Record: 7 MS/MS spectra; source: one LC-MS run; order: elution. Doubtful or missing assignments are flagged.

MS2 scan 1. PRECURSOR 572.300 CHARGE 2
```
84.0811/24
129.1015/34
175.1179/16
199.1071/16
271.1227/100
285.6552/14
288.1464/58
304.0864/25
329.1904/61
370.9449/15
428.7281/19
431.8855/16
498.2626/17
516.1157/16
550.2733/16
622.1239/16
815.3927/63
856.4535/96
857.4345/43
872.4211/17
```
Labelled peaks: 175.1179 (y(1) +R) | 329.1904 (y(3) +GP) | 856.4535 (y(8)) | 428.7281 (y(8)^2) | 288.1464 (b(2) +MR) | 815.3927 (b(7)) | 872.4211 (b(8) +G) | 498.2626 (y(9)-NH3^2) | 271.1227 (b(2)-NH3) | 199.1071 (int(PT))
Possible peptides: {"MRPTTVEGPR": "medium, 75%"}

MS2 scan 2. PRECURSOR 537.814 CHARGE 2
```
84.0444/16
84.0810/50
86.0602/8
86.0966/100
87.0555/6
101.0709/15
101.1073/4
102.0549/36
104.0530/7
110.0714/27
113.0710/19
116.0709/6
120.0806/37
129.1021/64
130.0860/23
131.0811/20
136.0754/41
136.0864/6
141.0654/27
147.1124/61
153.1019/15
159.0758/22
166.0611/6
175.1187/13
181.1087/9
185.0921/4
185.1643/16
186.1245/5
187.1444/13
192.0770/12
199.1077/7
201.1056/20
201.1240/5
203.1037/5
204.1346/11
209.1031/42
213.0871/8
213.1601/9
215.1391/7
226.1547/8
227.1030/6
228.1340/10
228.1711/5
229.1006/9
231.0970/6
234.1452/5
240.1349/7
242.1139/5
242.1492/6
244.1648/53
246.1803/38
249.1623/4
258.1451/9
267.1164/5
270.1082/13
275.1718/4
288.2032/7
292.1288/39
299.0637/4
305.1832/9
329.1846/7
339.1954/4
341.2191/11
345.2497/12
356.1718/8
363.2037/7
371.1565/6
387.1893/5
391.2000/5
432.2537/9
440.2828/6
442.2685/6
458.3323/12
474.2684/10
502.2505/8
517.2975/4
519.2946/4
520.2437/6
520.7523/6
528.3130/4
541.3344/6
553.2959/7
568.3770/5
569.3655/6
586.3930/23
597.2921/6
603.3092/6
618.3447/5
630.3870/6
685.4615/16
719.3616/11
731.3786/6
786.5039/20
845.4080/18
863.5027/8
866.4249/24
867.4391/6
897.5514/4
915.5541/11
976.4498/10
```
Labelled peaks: 147.1124 (y(1) +K) | 246.1803 (y(2) +V) | 345.2497 (y(3) +V) | 458.3323 (y(4) +L) | 586.3930 (y(5) +Q) | 685.4615 (y(6) +V) | 786.5039 (y(7) +T) | 915.5541 (y(8) +E) | 159.0758 (b(2) +GT) | 129.1021 (y(1)-H2O) | 130.0860 (y(1)-NH3) | 228.1711 (y(2)-H2O) | 569.3655 (y(5)-NH3) | 897.5514 (y(8)-H2O) | 141.0654 (b(2)-H2O) | 270.1082 (b(3)-H2O) | 371.1565 (b(4)-H2O) | 131.0811 (a(2)) | 528.3130 (parent-H2O^2) | 341.2191 (int(VQL)) | 440.2828 (int(VQLV)) | 84.0444 (immonium E-H2O) | 84.0810 (immonium K-NH3) | 86.0966 (immonium L/I) | 101.0709 (immonium Q) | 101.1073 (immonium K) | 102.0549 (immonium E)
Possible peptides: {"GTETVQLVVK isolated at M+1": "high, 99%"}
Intensity explained: 45%; Bond coverage: 8 of 9; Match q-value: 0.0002

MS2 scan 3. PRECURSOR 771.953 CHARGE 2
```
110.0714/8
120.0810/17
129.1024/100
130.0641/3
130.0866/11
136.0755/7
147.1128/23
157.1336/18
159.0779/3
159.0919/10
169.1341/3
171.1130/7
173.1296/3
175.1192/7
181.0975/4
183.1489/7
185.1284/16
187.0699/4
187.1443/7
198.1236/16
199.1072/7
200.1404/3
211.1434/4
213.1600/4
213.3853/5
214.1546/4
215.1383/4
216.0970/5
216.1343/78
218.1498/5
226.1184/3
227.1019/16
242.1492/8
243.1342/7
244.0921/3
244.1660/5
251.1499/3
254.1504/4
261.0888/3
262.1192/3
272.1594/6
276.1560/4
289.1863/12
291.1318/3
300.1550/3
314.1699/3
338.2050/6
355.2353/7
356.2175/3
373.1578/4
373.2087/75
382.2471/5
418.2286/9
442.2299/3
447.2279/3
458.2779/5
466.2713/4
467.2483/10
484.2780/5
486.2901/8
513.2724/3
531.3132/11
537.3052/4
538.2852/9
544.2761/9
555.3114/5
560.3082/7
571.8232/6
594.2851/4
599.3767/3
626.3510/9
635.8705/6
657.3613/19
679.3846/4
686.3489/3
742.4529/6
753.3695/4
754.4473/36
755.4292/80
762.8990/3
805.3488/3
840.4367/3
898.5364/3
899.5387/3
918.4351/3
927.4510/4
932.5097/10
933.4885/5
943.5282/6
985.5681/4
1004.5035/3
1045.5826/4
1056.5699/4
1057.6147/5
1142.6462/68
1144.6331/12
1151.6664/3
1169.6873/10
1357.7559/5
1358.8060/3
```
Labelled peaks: 147.1128 (y(1) +K) | 276.1560 (y(2) +E) | 373.2087 (y(3) +P) | 486.2901 (y(4) +L) | 599.3767 (y(5) +L) | 932.5097 (y(8) +GFE) | 1045.5826 (y(9) +I) | 1142.6462 (y(10) +P) | 571.8232 (y(10)^2) | 635.8705 (y(11)^2 +K) | 1357.7559 (y(12) +S) | 679.3846 (y(12)^2) | 185.1284 (b(2) +AL) | 272.1594 (b(3) +S) | 943.5282 (b(9)) | 1169.6873 (b(11) +LL) | 129.1024 (y(1)-H2O) | 130.0866 (y(1)-NH3) | 254.1504 (b(3)-H2O) | 382.2471 (b(4)-H2O) | 1151.6664 (b(11)-H2O) | 157.1336 (a(2)) | 244.1660 (a(3)) | 338.2050 (int(ELL-H2O)) | 356.2175 (int(ELL)) | 544.2761 (int(PIGFE)) | 657.3613 (int(PIGFEL)) | 120.0810 (immonium F)
Possible peptides: {"ALSKPIGFELLPEK isolated at M+1": "high, 99%"}
Intensity explained: 45%; Bond coverage: 10 of 13; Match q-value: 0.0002

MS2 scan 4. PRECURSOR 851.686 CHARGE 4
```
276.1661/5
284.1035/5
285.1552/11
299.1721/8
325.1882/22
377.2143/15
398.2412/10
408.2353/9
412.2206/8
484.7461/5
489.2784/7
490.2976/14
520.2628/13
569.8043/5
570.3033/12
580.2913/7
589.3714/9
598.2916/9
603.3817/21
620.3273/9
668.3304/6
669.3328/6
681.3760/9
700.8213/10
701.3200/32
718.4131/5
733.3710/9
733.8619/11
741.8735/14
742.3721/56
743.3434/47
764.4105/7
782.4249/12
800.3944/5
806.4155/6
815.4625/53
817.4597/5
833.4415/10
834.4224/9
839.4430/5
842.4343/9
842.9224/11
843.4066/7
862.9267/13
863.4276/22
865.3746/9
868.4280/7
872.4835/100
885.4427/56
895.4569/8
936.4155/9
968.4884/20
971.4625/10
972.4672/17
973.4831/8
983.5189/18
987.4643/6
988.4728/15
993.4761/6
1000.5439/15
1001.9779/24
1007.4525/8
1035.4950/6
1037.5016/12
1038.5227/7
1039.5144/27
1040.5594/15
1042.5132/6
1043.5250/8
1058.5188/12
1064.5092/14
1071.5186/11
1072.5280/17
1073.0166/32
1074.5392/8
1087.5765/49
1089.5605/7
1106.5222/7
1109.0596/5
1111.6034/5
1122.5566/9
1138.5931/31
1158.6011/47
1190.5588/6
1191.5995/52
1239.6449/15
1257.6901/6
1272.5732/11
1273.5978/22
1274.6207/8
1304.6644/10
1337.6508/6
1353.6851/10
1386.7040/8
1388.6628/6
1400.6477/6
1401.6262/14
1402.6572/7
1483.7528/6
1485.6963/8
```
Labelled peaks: 276.1661 (y(2) +TR) | 377.2143 (y(3) +T) | 490.2976 (y(4) +L) | 603.3817 (y(5) +L) | 718.4131 (y(6) +D) | 815.4625 (y(7) +P) | 408.2353 (y(7)^2) | 872.4835 (y(8) +G) | 1000.5439 (y(9) +Q) | 1087.5765 (y(10) +S) | 1158.6011 (y(11) +A) | 1257.6901 (y(12) +V) | 681.3760 (b(5)) | 782.4249 (b(6) +T) | 839.4430 (b(7) +G) | 968.4884 (b(8) +E) | 484.7461 (b(8)^2) | 1039.5144 (b(9) +A) | 520.2628 (b(9)^2) | 1138.5931 (b(10) +V) | 569.8043 (b(10)^2) | 1239.6449 (b(11) +T) | 620.3273 (b(11)^2) | 1353.6851 (b(12) +N) | 862.9267 (b(15)^2 +KEN) | 1001.9779 (b(17)^2 +YD) | 668.3304 (b(17)^3) | 1037.5016 (b(18)^2 +A) | 1073.0166 (b(19)^2 +A) | 1122.5566 (b(20)^2 +V) | 971.4625 (b(27)^3) | 983.5189 (y(9)-NH3) | 764.4105 (b(6)-H2O) | 993.4761 (b(17)-NH3^2) | 1064.5092 (b(19)-NH3^2) | 570.3033 (b(10)^2 13C) | 863.4276 (b(15)^2 13C)
Possible peptides: {"RLTYFTGEAVTNKENYDAAVASQGPDLLTTR isolated at M+2": "high, 99%"}
Intensity explained: 47%; Bond coverage: 22 of 30; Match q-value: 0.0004

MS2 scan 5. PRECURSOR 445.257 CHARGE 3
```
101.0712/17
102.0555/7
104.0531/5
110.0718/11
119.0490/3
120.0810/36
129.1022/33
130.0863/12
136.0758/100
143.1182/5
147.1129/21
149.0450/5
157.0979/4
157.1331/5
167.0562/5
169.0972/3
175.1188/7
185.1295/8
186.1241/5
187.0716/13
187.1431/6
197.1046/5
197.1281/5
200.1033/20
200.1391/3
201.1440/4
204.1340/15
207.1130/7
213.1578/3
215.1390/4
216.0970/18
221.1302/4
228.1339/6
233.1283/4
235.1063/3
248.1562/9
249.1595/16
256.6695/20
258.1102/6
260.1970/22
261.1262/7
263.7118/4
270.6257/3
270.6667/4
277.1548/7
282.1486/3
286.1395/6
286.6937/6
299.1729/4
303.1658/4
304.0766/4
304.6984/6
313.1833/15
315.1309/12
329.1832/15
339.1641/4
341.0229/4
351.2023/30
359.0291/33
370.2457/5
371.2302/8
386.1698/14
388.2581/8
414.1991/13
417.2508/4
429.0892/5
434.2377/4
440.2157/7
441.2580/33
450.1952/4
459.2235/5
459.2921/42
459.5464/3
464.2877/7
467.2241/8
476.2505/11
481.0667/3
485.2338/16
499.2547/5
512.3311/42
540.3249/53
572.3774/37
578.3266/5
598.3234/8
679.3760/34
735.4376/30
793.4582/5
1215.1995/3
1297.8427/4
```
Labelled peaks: 147.1129 (y(1) +K) | 260.1970 (y(2) +L) | 388.2581 (y(3) +Q) | 459.2921 (y(4) +A) | 572.3774 (y(5) +L) | 286.6937 (y(5)^2) | 735.4376 (y(6) +Y) | 157.0979 (b(2) +VG) | 286.1395 (b(3) +E) | 414.1991 (b(4) +Q) | 485.2338 (b(5) +A) | 598.3234 (b(6) +L) | 130.0863 (y(1)-NH3) | 370.2457 (y(3)-H2O) | 371.2302 (y(3)-NH3) | 467.2241 (b(5)-H2O) | 129.1022 (a(2)) | 315.1309 (int(GEQ)) | 386.1698 (int(GEQA)) | 476.2505 (int(QALY)) | 101.0712 (immonium Q) | 102.0555 (immonium E) | 136.0758 (immonium Y)
Possible peptides: {"VGEQALYLAQLK isolated at M+1": "high, 99%"}
Intensity explained: 41%; Bond coverage: 10 of 11; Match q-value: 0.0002

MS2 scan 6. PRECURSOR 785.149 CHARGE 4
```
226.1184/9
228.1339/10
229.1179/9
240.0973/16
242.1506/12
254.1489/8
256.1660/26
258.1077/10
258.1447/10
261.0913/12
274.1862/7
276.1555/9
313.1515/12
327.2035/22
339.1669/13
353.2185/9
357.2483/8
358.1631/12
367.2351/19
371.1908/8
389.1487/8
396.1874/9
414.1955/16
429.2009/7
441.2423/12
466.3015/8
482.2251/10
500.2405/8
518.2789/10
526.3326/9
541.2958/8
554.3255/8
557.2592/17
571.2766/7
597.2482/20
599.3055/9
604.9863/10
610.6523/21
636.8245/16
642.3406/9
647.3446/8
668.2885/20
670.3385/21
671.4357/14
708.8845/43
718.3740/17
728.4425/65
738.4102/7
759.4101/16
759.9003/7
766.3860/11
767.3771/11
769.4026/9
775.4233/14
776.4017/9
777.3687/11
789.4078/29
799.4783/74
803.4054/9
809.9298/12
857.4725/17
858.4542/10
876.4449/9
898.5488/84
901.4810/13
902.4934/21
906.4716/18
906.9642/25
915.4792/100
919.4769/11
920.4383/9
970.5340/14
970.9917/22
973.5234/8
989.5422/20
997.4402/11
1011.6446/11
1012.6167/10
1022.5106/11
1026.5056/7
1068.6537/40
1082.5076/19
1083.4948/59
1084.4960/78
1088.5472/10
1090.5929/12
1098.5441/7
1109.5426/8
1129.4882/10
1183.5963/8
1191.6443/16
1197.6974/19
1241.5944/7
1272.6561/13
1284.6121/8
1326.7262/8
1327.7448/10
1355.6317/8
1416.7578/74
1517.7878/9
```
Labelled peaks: 276.1555 (y(2) +EK) | 518.2789 (y(4) +LE) | 775.4233 (y(6) +EK) | 989.5422 (y(8) +TI) | 1090.5929 (y(9) +T) | 1191.6443 (y(10) +T) | 1416.7578 (y(12) +PQ) | 708.8845 (y(12)^2) | 1517.7878 (y(13) +T) | 759.4101 (y(13)^2) | 809.9298 (y(14)^2 +T) | 915.4792 (y(16)^2 +PN) | 610.6523 (y(16)^3) | 1109.5426 (y(19)^2 +MEQ) | 1241.5944 (y(21)^2 +TY) | 1022.5106 (y(28)^3) | 256.1660 (b(3) +AAL) | 327.2035 (b(4) +A) | 441.2423 (b(6) +GG) | 554.3255 (b(7) +I) | 919.4769 (b(10) +TTY) | 258.1447 (y(2)-H2O) | 858.4542 (y(15)-NH3^2) | 906.4716 (y(16)-H2O^2) | 906.9642 (y(16)-NH3^2) | 970.9917 (y(17)-NH3^2) | 738.4102 (b(9)-H2O) | 901.4810 (b(10)-H2O) | 526.3326 (a(7)) | 228.1339 (int(GGI)) | 242.1506 (int(LAG)) | 313.1515 (int(PNT)) | 389.1487 (int(MEQ)) | 414.1955 (int(PNTT)) | 642.3406 (int(PQTTTI))
Possible peptides: {"AALAGGITTYMEQPNTTPQTTTIEKLEEK isolated at M+1": "high, 99%"}
Intensity explained: 37%; Bond coverage: 17 of 28; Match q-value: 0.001

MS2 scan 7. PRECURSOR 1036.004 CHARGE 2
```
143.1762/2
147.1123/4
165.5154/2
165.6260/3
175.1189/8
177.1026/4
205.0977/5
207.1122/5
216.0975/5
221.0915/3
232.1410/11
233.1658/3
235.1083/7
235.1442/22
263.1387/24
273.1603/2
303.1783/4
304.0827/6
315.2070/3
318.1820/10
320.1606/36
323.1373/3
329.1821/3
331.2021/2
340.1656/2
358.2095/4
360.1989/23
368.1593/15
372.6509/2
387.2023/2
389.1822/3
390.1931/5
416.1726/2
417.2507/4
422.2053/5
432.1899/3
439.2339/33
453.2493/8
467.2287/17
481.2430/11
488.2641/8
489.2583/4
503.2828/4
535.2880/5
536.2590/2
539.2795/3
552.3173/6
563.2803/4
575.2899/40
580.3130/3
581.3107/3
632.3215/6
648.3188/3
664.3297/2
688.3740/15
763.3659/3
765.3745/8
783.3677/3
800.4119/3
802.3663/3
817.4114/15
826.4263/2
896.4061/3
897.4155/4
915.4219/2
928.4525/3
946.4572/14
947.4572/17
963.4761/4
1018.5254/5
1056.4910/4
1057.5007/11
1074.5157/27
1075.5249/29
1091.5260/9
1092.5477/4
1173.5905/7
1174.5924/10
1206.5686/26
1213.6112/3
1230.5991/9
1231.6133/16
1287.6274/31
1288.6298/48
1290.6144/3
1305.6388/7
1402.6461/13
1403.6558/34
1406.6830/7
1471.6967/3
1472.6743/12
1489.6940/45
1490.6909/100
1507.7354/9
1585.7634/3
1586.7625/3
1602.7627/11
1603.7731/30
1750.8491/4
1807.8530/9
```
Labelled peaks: 175.1189 (y(1) +R) | 232.1410 (y(2) +G) | 303.1783 (y(3) +A) | 360.1989 (y(4) +G) | 575.2899 (y(6) +SQ) | 688.3740 (y(7) +I) | 817.4114 (y(8) +E) | 946.4572 (y(9) +E) | 1074.5157 (y(10) +Q) | 1173.5905 (y(11) +V) | 1230.5991 (y(12) +G) | 1287.6274 (y(13) +G) | 1402.6461 (y(14) +D) | 1489.6940 (y(15) +S) | 1602.7627 (y(16) +I) | 263.1387 (b(2) +VY) | 320.1606 (b(3) +G) | 467.2287 (b(4) +F) | 580.3130 (b(5) +I) | 896.4061 (b(9)) | 928.4525 (y(9)-H2O) | 1057.5007 (y(10)-NH3) | 1472.6743 (y(15)-NH3) | 235.1442 (a(2)) | 439.2339 (a(4)) | 552.3173 (a(5)) | 177.1026 (int(GF-CO)) | 205.0977 (int(GF)) | 216.0975 (int(SQ)) | 221.0915 (int(YG)) | 318.1820 (int(GFI)) | 329.1821 (int(ISQ)) | 368.1593 (int(YGF)) | 481.2430 (int(YGFI)) | 897.4155 (b(9) 13C) | 947.4572 (y(9) 13C) | 1075.5249 (y(10) 13C) | 1174.5924 (y(11) 13C) | 1231.6133 (y(12) 13C) | 1288.6298 (y(13) 13C) | 1403.6558 (y(14) 13C) | 1490.6909 (y(15) 13C) | 1603.7731 (y(16) 13C)
Possible peptides: {"VYGFISDGGVQEEISQGAGR isolated at M+2": "high, 99%"}
Intensity explained: 76%; Bond coverage: 17 of 19; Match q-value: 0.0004

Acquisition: Sample origin: Maribacter sp. MAR_2009_72. Conditions of this sample: strain: MAR_2009_72 (DSM 29384); material: cells; medium: HaHa_100V with 0.3 g/L casamino acids; treatment: galactose; dose: 2 g/L; time: harvest at OD600 0.25. Cleavage enzyme: trypsin. Instrument: Q Exactive HF; fragmentation: HCD.